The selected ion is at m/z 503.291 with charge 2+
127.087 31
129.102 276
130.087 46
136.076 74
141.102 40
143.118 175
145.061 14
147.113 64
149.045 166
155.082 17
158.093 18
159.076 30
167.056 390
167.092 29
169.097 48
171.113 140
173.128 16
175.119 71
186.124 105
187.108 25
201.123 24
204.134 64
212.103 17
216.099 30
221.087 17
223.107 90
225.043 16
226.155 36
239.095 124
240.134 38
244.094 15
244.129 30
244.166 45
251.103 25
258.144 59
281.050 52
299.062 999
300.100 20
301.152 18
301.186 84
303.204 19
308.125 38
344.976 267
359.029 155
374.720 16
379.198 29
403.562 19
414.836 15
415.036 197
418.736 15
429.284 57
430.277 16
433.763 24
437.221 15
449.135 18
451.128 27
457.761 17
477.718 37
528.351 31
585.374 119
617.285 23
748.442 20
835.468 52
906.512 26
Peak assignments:
129.102,y1-H2O
143.118,a2
171.113,b2
585.374,y5
136.076,immonium Y
147.113,y1
258.144,b3
429.284,y3
835.468,y7
130.087,y1-NH3
244.166,y2
240.134,b3-H2O
226.155,y2-H2O
528.351,y4
906.512,y8
748.442,y6
374.720,y6^2
Best hit: VASYGVK[Carbamidomethyl]PK
Probability: 75%
Neutral mass: 1004.567 Da

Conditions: Cleaved with trypsin. Instrument: Q Exactive HF; fragmentation: HCD.